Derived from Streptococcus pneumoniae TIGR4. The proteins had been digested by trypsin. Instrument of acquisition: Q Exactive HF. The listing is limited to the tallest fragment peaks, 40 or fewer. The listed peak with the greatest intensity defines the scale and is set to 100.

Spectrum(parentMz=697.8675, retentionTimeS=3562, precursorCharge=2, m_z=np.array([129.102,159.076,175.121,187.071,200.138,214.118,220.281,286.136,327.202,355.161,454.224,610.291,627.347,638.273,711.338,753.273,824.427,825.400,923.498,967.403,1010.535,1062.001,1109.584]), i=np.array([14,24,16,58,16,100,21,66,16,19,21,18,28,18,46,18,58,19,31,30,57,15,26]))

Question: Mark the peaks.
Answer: 159.076 is a2 | 175.121 is y1 | 187.071 is b2 | 286.136 is b3 | 454.224 is b5-18 | 610.291 is y5 | 711.338 is y6 | 824.427 is y7 | 923.498 is y8 | 1010.535 is y9 | 1109.584 is y10

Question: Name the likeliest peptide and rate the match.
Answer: DAVVSVITYSANR (confidence 0.99)

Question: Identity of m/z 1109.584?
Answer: m/z 1109.584, ion y10, the last 10 residues (VSVITYSANR), charge 1+.

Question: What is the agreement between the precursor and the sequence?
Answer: The computed m/z is 697.8673; the error is therefore +0.2 ppm.

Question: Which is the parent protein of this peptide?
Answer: Serine protease (SP_2239, A0A0H2US63), residues 70 to 82.